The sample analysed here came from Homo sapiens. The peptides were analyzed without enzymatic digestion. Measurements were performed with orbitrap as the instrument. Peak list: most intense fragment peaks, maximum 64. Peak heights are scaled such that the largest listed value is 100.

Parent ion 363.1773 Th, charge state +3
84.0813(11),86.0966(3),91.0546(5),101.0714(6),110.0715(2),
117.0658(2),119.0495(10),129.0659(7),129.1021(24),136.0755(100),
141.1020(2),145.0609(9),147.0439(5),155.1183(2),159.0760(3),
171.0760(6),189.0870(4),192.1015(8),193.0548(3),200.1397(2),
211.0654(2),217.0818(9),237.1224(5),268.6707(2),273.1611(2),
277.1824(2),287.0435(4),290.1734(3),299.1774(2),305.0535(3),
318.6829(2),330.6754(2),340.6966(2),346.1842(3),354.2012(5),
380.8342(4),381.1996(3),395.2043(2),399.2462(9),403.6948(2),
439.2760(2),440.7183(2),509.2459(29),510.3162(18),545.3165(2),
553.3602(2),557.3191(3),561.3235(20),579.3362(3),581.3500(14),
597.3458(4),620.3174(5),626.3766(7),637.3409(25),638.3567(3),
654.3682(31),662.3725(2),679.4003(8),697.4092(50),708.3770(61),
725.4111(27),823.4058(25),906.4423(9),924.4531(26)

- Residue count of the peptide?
  The peptide is 9 residues long.

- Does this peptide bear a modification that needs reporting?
  No modification to report.

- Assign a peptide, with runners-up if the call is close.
  1) YTDAKNRGY | 0.99

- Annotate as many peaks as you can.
  K-NH3 immonium 84.0813, Y immonium 136.0755, int(TD-CO) 189.0870, int(AK) 200.1397, int(TD) 217.0818, a2 237.1224, y3 395.2043, int(KNR) 399.2462, y7-NH3²⁺ 403.6948, y4 509.2459, y5-NH3 620.3174, y5 637.3409, y6 708.3770, y7 823.4058, b8 906.4423, y8 924.4531

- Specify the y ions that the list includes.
  y3, y4, y5, y6, y7 and y8.